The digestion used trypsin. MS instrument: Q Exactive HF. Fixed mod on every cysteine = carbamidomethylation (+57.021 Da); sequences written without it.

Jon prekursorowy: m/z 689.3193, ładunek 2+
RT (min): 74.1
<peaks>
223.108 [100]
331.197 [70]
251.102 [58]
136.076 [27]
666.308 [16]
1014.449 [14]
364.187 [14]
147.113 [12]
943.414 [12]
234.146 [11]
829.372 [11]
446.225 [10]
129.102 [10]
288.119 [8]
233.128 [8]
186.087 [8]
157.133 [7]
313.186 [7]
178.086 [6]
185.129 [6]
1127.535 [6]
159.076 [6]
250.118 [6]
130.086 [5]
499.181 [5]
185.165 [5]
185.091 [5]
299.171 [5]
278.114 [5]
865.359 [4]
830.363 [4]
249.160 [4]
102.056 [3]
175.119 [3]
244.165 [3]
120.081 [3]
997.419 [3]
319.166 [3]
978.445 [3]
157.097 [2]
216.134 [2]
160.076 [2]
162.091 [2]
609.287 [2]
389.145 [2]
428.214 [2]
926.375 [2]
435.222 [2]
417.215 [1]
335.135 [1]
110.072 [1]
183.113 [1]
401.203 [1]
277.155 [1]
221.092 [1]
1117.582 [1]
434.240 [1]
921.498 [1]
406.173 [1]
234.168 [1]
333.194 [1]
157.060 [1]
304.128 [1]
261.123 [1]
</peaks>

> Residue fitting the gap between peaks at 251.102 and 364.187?
The difference is 113.085, which corresponds to leucine or isoleucine (L/I), residue mass 113.084.

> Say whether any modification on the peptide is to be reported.
None.

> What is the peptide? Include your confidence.
SYLANYGYDPSK
Estimated confidence: very high

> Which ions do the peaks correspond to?
- y1-H2O, 129.102
- y1-NH3, 130.086
- immonium Y, 136.076
- y1, 147.113
- int(PS-CO), 157.097
- int(LA-CO), 157.133
- int(PS), 185.091
- int(LA), 185.129
- int(AN), 186.087
- y2-H2O, 216.134
- int(YG), 221.092
- a2, 223.108
- y2, 234.146
- int(YL-CO), 249.160
- int(NY-CO), 250.118
- b2, 251.102
- int(YL), 277.155
- int(NY), 278.114
- int(LAN), 299.171
- y3-H2O, 313.186
- y3, 331.197
- int(NYG), 335.135
- b3, 364.187
- int(ANYG), 406.173
- b4-H2O, 417.215
- y4-H2O, 428.214
- b4, 435.222
- y4, 446.225
- int(YGYD), 499.181
- y5, 609.287
- y6, 666.308
- y7, 829.372
- y8, 943.414
- y9-NH3, 997.419
- y9, 1014.449
- y10, 1127.535

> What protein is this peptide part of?
Lipocalin/cytosolic fatty-acid binding domain-containing protein (LOC100814557, I1M6U4), residues 255 to 266; the same sequence is also encoded elsewhere (other genes: 1).

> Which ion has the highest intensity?
m/z: 223.108 | Ion: a2 | Description: the first 2 residues (SY), charge 1+, minus CO

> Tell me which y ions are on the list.
y1, y2, y3, y4, y5, y6, y7, y8, y9 and y10.